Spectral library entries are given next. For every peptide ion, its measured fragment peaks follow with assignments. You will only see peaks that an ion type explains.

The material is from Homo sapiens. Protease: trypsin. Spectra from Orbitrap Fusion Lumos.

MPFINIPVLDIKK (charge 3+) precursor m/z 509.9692
<pre>
129.102 [47] <y1-18>
130.087 [11] <y1-17>
147.113 [15] <y1>
275.206 [17] <y2>
358.210 [12] <int PFI>
375.203 [9] <int FIN>
376.171 [21] <b3>
388.291 [15] <y3>
406.766 [29] <y7^2>
425.239 [35] <int PVLD>
472.256 [26] <int PFIN>
503.319 [30] <y4>
585.340 [21] <int PFINI>
603.297 [65] <b5>
616.402 [56] <y5>
688.381 [14] <a6>
715.469 [20] <y6>
716.380 [47] <b6>
812.523 [100] <y7>
</pre>
Estimated confidence: 99%